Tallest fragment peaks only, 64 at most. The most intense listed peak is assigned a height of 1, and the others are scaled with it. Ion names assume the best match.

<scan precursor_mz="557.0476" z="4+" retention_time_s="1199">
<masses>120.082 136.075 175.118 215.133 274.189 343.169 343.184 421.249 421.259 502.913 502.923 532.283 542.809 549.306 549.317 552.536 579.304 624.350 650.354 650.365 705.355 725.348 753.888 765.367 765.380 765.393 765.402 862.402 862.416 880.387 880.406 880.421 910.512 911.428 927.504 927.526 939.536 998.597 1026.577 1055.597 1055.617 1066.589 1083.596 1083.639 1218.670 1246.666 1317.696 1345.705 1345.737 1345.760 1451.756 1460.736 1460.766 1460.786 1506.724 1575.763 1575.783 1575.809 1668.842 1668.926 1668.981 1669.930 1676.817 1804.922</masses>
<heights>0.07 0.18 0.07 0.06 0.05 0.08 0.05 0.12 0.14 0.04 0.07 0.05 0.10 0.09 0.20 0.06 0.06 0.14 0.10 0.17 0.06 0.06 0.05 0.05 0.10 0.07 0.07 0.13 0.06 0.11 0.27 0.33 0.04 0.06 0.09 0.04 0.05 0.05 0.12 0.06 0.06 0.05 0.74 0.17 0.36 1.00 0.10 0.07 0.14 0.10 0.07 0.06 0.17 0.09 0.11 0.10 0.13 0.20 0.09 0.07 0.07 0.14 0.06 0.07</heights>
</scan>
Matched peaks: y1 (175.118); y2 (274.189); y3 (421.259); y4 (549.317); y5 (650.365); y6 (765.393); y7 (880.421); b3 (343.169); b8 (927.526); b9 (1026.577); b10 (1083.596); b11 (1246.666); b12 (1345.737); b13 (1460.766); b14 (1575.783); b15 (1676.817); b16 (1804.922); y4-NH3 (532.283); y7-H2O (862.402); b5-NH3 (579.304); b8-NH3 (910.512); b10-NH3 (1066.589); a9 (998.597); a10 (1055.617); a11 (1218.670); precursor-H2O++++ (552.536); Imm-F (120.082); Imm-Y (136.075)
Interpretation: RGEPRFIAVGYVDDTQFVR (confident, 99%)
Modifications: none
Formula: C100H153N29O29
Monoisotopic mass: 2224.1389 Da
Precursor error: +10.1 ppm
Explained intensity: 59%
Backbone bonds with an ion: 12 of 18
From protein: HLA class I histocompatibility antigen, A alpha chain (HLA-A, P04439)
Taxon: Homo sapiens
Neutral mass: 2224.161 Da
Order taken from the database: R1-E3, P4-A8

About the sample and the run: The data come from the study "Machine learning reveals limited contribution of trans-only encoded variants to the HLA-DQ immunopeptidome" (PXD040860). Sampled organism(s): Homo sapiens. HLA-DQ-bound peptides were purified with an HLA-DQ-specific antibody from 16 HLA-homozygous B lymphoblastoid cell lines covering 14 frequent HLA-DQ molecules. The data were used to train and evaluate a peptide presentation predictor and to test whether trans-only HLA-DQ alpha/beta variants contribute to the HLA-DQ immunopeptidome. Each cell line's eluate was fractionated by reversed-phase HPLC, and each fraction was run separately. Recorded for this sample: run type: fraction series; strain: IHW09061; material: HLA-homozygous B lymphoblastoid cells; medium: RPMI with 15% fetal bovine serum and sodium pyruvate; extract: HLA-DQ-bound peptides (SPVL3 antibody affinity eluate); fraction: RP-HPLC fraction 22. The peptides were not produced by a protease digestion step. Which instrument? TripleTOF 5600.